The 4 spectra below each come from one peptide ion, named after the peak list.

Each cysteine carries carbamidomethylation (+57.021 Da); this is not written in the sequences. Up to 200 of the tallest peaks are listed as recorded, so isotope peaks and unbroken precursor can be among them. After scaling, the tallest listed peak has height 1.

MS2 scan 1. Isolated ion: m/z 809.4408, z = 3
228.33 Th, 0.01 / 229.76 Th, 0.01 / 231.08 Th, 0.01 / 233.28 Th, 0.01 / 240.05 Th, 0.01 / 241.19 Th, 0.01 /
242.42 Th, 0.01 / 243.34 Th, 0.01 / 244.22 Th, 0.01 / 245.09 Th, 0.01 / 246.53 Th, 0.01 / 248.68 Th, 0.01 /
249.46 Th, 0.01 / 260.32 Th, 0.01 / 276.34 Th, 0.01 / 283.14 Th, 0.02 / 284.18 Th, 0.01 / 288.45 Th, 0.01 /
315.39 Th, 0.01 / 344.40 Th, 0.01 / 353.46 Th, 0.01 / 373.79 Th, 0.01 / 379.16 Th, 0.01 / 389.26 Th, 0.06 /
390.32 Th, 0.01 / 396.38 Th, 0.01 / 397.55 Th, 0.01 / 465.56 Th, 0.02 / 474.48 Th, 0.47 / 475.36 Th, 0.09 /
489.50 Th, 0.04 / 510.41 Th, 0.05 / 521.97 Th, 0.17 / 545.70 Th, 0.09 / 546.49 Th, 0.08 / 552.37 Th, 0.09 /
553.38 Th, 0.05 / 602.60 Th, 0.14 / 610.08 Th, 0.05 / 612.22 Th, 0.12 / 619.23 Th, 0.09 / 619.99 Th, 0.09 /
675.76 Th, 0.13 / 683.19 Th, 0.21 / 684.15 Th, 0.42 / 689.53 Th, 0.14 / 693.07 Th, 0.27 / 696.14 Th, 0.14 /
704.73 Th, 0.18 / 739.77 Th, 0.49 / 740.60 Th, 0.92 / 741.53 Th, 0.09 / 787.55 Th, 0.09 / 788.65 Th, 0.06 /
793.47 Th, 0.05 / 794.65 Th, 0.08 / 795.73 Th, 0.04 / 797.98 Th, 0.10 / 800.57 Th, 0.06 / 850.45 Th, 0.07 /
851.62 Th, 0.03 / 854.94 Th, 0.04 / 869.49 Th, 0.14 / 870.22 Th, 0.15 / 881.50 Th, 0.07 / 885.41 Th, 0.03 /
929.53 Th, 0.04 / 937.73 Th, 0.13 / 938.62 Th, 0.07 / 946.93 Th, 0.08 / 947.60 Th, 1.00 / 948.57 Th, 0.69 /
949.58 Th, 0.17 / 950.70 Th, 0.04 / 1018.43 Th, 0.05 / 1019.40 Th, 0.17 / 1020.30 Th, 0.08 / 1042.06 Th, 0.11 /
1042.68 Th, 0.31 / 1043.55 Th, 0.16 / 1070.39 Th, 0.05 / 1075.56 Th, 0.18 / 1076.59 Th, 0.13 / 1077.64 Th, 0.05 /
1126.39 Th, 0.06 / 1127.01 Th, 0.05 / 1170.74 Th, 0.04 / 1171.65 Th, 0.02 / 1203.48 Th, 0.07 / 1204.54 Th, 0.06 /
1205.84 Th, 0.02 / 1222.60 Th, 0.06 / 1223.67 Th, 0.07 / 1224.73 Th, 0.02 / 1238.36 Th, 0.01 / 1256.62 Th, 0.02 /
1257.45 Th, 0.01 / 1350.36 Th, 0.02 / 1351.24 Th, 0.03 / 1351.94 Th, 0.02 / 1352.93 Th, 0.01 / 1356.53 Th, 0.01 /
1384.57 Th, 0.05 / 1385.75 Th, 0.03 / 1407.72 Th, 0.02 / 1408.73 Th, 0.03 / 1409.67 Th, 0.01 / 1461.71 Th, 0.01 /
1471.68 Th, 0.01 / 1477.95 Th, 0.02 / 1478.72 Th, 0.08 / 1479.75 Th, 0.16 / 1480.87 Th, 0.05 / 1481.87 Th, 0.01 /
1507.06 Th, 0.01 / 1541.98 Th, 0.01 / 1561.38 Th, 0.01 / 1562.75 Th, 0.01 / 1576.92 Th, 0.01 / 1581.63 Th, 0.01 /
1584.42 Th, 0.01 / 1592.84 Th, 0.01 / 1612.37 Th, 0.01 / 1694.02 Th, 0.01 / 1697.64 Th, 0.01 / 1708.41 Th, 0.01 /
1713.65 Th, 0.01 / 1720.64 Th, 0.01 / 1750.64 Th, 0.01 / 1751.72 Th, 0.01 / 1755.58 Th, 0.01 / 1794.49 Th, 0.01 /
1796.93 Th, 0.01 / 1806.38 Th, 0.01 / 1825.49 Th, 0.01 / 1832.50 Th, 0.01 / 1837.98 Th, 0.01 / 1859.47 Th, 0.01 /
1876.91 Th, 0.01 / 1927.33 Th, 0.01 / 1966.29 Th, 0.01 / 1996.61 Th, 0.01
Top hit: LPGLIAHQEMIFGAPGQIYTLR via the M+1 peak - firm, 99%
Calculated monoisotopic mass: 2424.2988 Da
Peak assignments:
- y3, 389.26
- y4, 552.37
- y6, 793.47
- y7, 850.45
- y8, 947.60
- y8 2+, 474.48
- y9, 1018.43
- y10, 1075.56
- y11, 1222.60
- y11 2+, 612.22
- b10 2+, 545.70
- b11, 1203.48
- b11 2+, 602.60
- b12 2+, 675.76
- b13 2+, 704.73
- b14, 1478.72
- b14 2+, 739.77
- b18 2+, 937.73
- b19 2+, 1019.40
- b21 2+, 1126.39
- y8-H2O, 929.53
- y3 iso1, 390.32
- y7 iso1, 851.62
- y8 iso1, 948.57
- y10 iso1, 1076.59
- b11 iso1, 1204.54

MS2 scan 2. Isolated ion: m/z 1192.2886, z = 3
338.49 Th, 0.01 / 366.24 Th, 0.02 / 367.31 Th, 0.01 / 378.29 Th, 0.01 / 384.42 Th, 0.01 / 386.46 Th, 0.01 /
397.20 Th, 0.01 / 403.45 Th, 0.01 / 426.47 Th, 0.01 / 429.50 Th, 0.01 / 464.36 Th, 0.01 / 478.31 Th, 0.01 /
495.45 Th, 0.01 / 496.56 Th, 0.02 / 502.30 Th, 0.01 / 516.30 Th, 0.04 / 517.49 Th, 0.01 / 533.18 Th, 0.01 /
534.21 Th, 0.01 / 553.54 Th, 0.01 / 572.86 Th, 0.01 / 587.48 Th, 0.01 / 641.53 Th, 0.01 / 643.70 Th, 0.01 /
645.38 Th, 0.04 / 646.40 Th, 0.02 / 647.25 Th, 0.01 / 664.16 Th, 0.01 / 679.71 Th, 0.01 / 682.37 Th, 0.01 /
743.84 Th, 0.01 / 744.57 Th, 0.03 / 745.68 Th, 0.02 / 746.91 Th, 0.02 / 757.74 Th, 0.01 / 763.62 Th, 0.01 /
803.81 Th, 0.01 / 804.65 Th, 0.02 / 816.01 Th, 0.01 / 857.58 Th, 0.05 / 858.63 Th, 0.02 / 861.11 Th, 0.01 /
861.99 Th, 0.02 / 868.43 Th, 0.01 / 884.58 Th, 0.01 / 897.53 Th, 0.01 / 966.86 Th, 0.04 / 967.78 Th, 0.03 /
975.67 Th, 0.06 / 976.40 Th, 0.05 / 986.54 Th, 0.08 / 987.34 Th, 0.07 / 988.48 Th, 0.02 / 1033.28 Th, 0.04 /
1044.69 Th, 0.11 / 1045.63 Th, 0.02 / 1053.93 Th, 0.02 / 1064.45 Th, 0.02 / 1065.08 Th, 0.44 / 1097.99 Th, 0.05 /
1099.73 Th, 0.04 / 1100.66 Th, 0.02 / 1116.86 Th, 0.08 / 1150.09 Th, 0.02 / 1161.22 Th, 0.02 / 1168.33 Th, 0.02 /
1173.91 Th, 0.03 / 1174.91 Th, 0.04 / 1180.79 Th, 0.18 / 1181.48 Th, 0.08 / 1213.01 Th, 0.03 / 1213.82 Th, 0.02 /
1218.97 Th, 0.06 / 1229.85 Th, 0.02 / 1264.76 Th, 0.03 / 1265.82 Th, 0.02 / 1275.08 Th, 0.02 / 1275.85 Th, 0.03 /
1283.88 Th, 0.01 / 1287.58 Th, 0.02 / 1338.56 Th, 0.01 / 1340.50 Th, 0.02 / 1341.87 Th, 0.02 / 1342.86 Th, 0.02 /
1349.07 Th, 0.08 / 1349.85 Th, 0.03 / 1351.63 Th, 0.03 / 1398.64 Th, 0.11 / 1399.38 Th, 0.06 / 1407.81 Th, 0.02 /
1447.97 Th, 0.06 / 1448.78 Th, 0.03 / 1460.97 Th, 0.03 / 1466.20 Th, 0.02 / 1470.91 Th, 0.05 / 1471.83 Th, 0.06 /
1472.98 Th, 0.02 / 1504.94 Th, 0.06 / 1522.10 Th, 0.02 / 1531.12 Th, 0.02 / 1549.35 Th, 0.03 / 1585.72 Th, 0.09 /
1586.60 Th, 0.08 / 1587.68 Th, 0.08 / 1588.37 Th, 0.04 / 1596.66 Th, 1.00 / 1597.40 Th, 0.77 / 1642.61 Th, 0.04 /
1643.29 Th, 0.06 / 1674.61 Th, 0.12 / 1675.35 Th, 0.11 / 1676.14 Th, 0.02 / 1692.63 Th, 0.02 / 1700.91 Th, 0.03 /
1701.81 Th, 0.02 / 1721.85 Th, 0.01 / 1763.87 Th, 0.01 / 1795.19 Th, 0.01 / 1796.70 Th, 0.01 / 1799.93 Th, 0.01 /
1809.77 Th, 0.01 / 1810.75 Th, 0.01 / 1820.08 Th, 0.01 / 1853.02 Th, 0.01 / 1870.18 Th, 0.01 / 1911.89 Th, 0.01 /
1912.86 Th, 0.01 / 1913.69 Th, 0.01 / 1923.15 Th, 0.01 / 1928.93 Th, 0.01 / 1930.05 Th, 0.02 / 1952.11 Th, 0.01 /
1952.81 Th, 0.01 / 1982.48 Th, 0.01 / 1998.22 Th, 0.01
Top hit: QVGVPSLVVFLNKEDQVDDEELLELVELEVR, carrying a sodium ion in place of a proton (+21.982 Da) at an undetermined site - good, 90%
Peak assignments:
- y4, 516.30
- y5, 645.38
- y6, 744.57
- y7, 857.58
- y8, 986.54
- y9, 1099.73
- y11, 1341.87
- y12, 1470.91
- y13, 1585.72
- y16 2+, 975.67
- y17 2+, 1033.28
- y21 2+, 1275.08
- y23 2+, 1398.64
- y24 2+, 1447.97
- y27 2+, 1596.66
- y29 2+, 1674.61
- b30 2+, 1700.91
- b4-H2O, 366.24
- y4 iso1, 517.49
- y5 iso1, 646.40
- y6 iso1, 745.68
- y7 iso1, 858.63
- y9 iso1, 1100.66
- y11 iso1, 1342.86
- y13 iso1, 1586.60

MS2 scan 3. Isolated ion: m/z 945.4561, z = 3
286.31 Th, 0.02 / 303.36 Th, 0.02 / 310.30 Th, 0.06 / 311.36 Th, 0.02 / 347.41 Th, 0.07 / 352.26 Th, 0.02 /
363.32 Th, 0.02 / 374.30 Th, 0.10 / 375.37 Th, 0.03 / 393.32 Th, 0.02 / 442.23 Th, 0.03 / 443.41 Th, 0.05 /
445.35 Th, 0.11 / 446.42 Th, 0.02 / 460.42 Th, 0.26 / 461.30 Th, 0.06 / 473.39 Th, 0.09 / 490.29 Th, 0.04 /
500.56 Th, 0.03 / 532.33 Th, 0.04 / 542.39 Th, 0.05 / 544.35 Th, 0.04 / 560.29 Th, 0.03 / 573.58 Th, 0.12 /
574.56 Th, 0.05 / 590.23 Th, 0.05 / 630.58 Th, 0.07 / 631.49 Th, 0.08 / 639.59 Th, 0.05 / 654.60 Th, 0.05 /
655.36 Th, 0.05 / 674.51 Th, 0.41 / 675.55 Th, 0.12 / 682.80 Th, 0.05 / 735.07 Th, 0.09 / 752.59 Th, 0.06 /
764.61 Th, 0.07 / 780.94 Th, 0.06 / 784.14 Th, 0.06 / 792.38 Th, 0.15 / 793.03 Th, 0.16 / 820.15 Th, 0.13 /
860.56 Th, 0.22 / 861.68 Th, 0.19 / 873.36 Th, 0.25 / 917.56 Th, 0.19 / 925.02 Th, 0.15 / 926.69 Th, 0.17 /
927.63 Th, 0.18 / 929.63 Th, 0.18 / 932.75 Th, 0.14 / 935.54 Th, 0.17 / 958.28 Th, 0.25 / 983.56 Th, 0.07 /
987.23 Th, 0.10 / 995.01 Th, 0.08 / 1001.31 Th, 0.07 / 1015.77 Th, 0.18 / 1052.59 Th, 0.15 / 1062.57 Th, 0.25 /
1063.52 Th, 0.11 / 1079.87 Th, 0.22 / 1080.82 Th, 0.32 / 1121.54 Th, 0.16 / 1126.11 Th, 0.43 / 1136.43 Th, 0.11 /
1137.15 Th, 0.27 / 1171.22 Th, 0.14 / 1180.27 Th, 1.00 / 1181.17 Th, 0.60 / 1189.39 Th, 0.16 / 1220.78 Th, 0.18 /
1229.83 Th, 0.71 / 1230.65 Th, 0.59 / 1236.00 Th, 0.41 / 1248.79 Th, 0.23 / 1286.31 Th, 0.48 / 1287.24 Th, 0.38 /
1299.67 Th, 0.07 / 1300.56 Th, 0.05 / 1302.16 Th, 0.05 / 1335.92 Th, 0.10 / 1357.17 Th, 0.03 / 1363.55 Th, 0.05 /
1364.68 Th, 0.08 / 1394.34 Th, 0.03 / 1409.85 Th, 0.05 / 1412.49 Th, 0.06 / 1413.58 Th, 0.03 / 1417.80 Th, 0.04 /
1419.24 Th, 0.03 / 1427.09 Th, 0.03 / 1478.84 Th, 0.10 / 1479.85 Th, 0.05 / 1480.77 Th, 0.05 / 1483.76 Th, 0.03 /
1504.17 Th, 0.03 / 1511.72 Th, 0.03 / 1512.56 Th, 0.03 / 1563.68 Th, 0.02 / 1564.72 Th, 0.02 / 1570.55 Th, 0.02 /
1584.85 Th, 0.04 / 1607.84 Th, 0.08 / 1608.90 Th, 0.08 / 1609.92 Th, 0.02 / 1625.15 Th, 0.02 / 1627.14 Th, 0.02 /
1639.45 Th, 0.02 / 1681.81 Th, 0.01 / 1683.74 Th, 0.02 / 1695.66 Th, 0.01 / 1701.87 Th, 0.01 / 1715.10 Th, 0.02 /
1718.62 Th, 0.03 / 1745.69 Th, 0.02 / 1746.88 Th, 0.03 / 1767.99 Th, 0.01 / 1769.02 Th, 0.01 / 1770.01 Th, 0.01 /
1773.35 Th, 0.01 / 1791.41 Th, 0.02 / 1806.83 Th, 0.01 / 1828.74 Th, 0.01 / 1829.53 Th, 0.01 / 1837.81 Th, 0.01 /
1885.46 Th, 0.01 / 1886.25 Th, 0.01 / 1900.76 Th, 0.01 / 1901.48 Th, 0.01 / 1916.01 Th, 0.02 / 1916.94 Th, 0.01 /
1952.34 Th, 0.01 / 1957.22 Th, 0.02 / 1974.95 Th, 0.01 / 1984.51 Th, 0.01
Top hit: YPIVSIEDGLHEDDWDSWTILTAR via the M+3 peak - firm, 99%
Calculated monoisotopic mass: 2830.3450 Da
Peak assignments:
- y3, 347.41
- y4, 460.42
- y5, 573.58
- y6, 674.51
- y7, 860.56
- y9, 1062.57
- y10, 1248.79
- y12, 1478.84
- y13, 1607.84
- y14 2+, 873.36
- y16 2+, 958.28
- y17 2+, 1015.77
- y19 2+, 1136.43
- y20 2+, 1180.27
- y21 2+, 1229.83
- y21 3+, 820.15
- y22 2+, 1286.31
- b3, 374.30
- b4, 473.39
- b5, 560.29
- b8, 917.56
- b13 2+, 735.07
- b14 2+, 792.38
- y4-NH3, 443.41
- y20-H2O 2+, 1171.22
- y21-H2O 2+, 1220.78
- b5-H2O, 542.39
- a4, 445.35
- y15 2+ or y8-H2O, 929.63
- b18 2+ or y18 2+, 1079.87
- b3 iso1, 375.37
- y4 iso1, 461.30
- y5 iso1, 574.56
- y6 iso1, 675.55
- y9 iso1, 1063.52
- y12 iso1, 1479.85
- y13 iso1, 1608.90

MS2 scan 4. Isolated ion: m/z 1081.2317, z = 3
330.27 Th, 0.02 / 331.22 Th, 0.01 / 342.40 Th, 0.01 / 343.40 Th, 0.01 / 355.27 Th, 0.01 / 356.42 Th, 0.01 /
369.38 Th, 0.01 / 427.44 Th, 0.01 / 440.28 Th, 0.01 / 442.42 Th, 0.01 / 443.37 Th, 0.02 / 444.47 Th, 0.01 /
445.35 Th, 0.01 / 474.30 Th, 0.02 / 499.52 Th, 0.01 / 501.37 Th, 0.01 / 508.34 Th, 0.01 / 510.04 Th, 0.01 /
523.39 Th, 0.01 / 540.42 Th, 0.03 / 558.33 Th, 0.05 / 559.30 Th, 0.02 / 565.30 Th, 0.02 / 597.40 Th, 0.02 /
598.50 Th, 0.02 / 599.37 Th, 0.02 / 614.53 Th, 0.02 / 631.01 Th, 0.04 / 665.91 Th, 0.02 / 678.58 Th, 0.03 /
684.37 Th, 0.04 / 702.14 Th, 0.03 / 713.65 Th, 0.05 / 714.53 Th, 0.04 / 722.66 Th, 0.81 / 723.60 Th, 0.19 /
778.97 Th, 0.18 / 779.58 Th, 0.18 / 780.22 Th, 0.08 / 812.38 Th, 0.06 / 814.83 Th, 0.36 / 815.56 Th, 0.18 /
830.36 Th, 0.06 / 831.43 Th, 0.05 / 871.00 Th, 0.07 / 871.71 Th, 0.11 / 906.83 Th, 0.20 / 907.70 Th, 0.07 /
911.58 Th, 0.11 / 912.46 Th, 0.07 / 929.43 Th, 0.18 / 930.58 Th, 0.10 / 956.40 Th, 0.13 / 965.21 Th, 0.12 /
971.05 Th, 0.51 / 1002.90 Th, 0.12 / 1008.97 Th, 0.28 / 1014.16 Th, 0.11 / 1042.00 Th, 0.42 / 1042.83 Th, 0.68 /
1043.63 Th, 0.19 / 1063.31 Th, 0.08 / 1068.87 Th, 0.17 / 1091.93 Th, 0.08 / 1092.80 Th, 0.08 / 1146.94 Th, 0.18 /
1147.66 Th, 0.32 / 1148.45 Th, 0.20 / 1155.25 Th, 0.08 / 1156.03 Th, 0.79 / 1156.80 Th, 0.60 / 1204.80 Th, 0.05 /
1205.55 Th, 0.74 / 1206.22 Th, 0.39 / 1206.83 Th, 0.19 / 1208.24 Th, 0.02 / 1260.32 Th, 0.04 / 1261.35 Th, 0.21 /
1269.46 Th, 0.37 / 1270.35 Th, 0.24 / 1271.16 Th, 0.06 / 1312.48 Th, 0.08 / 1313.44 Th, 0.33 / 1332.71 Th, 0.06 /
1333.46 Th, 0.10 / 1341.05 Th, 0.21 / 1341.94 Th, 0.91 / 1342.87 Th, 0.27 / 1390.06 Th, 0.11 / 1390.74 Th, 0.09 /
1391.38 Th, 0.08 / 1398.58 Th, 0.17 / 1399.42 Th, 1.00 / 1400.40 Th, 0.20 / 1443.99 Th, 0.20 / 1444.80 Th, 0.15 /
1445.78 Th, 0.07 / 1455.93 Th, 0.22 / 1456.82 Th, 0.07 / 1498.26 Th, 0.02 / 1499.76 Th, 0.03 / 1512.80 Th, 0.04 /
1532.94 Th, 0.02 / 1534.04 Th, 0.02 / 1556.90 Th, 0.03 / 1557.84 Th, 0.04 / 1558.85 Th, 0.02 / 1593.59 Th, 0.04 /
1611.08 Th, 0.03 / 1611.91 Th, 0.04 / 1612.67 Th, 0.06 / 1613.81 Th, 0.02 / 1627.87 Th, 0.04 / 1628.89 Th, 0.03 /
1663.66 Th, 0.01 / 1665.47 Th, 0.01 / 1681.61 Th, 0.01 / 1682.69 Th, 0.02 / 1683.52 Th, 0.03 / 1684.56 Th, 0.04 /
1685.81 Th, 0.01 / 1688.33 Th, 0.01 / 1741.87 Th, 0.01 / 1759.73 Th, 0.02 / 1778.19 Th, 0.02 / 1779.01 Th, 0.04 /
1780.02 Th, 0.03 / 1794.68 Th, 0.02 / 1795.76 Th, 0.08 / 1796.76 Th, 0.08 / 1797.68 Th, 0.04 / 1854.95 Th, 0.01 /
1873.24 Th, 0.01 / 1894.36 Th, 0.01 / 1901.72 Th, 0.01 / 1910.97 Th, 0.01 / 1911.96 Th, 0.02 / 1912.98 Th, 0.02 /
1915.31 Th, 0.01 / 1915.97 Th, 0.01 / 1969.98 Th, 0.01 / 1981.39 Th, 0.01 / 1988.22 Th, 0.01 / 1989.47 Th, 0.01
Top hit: SEILDGSQVQVGDVAIALPSSGVHSN(deam)GFSLVR via the M+2 peak - good, 90%
Calculated monoisotopic mass: 3238.6470 Da
Peak assignments:
- y4, 474.30
- y6, 678.58
- y12 2+, 631.01
- y15, 1557.84
- y15 2+, 779.58
- y16 2+, 814.83
- y17 2+, 871.71
- y18 2+, 906.83
- y19 2+, 956.40
- y20 2+, 1014.16
- y21 2+, 1042.83
- y22 2+, 1091.93
- y23 2+, 1156.03
- y24 2+, 1205.55
- y25 2+, 1269.46
- y26 2+, 1313.44
- y27 2+, 1341.94
- y28 2+, 1399.42
- y29 2+, 1455.93
- y29 3+, 971.05
- y30 3+, 1008.97
- b3, 330.27
- b5, 558.33
- b7, 702.14
- b8, 830.36
- b9, 929.43
- b17, 1682.69
- b18, 1795.76
- y27-H2O 2+, 1332.71
- b7-H2O, 684.37
- b8-H2O, 812.38
- b9-H2O, 911.58
- b5 iso1, 559.30
- b9 iso1, 930.58
- y15 iso1, 1558.85
- b17 iso1, 1683.52
- b18 iso1, 1796.76

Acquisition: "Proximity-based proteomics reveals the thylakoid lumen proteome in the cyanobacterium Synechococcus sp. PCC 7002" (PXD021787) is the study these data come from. Species listed for the study: Synechococcus sp. and Picosynechococcus sp. PCC 7002. Peptides were generated by digestion with trypsin. The experiment used Q Exactive HF-X as its mass spectrometer. Fragment masses are of low resolution, good to about 0.5 m/z.